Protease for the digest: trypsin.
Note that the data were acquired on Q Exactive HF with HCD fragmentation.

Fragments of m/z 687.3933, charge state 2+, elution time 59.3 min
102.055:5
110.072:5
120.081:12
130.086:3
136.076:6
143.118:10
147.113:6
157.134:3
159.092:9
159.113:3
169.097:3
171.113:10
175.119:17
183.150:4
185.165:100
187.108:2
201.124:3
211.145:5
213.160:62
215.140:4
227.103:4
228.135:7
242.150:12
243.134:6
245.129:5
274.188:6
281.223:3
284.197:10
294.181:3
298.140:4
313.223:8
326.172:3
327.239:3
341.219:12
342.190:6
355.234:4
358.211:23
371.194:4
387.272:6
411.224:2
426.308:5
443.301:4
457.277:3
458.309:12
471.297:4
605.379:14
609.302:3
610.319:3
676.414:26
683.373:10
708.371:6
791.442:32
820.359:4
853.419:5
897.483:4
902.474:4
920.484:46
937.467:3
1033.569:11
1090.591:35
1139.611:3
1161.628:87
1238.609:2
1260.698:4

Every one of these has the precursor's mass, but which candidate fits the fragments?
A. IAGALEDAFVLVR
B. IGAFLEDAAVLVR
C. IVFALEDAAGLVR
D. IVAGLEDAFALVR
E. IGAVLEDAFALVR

Select D (IVAGLEDAFALVR). The number of matched b and y ions is 5 for A, 6 for B, 6 for C, 15 for D and 13 for E.

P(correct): 99%
Assignments:
- 175.119: y1
- 274.188: y2
- 387.272: y3
- 458.309: y4
- 605.379: y5
- 676.414: y6
- 791.442: y7
- 920.484: y8
- 1033.569: y9
- 1090.591: y10
- 1161.628: y11
- 1260.698: y12
- 213.160: b2
- 284.197: b3
- 341.219: b4
- 902.474: y8-H2O
- 185.165: a2
- 313.223: a4
- 143.118: internal VA-CO
- 171.113: internal VA
- 215.140: internal LE-CO
- 228.135: internal VAG
- 242.150: internal AGL
- 243.134: internal LE
- 371.194: internal AGLE
- 102.055: imm(E)
- 120.081: imm(F)